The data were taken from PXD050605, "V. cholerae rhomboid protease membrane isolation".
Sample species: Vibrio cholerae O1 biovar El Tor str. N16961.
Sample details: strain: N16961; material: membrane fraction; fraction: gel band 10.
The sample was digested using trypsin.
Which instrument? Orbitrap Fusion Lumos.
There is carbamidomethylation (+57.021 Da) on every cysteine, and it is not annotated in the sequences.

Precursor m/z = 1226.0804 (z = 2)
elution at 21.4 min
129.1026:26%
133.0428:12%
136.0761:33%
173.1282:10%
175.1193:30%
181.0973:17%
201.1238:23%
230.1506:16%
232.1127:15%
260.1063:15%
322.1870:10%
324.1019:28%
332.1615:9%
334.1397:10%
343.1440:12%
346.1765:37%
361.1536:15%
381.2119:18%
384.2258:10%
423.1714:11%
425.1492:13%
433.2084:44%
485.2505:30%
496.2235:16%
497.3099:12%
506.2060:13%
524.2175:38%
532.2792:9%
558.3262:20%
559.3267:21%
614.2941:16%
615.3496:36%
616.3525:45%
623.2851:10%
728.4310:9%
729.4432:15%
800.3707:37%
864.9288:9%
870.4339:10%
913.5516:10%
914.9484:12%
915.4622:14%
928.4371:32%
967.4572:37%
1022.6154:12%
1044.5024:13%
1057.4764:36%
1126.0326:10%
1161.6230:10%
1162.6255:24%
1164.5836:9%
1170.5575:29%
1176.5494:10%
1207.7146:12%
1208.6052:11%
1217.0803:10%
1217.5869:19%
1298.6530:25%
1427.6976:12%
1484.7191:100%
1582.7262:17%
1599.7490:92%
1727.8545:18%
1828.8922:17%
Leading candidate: VTYCVTKDGEKIEQWEYFR (confidence 0.99)
Modified residues: only the fixed ones
Formula: C111H163N27O34S
Monoisotopic mass: 2450.1576 Da
Share of listed intensity explained: 69%
Bond coverage: 18 of 18
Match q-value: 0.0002
From protein: Hemolysin (VC_A0594, B1B1N2)
Residues: 69-87
Measured neutral mass: 2450.146 Da
Residues the ladder does not order: none
Fragment matches:
- 175.1193: y1
- 322.1870: y2
- 485.2505: y3
- 614.2941: y4
- 800.3707: y5
- 928.4371: y6
- 1057.4764: y7
- 1170.5575: y8
- 1298.6530: y9
- 1427.6976: y10
- 1484.7191: y11
- 1599.7490: y12
- 1727.8545: y13
- 1828.8922: y14
- 914.9484: y14^2
- 1044.5024: y16^2
- 1126.0326: y17^2
- 1176.5494: y18^2
- 201.1238: b2
- 524.2175: b4
- 623.2851: b5
- 967.4572: b8
- 1582.7262: y12-NH3
- 346.1765: b3-H2O
- 506.2060: b4-H2O
- 173.1282: a2
- 496.2235: a4
- 1217.0803: prec-H2O^2
- 1217.5869: prec-NH3^2
- 230.1506: int TK
- 232.1127: int CV-CO
- 260.1063: int CV
- 324.1019: int YC
- 343.1440: int CVT-H2O
- 361.1536: int CVT
- 423.1714: int YCV
- 425.1492: int TYC
- 133.0428: Imm-C(cam)
- 136.0761: Imm-Y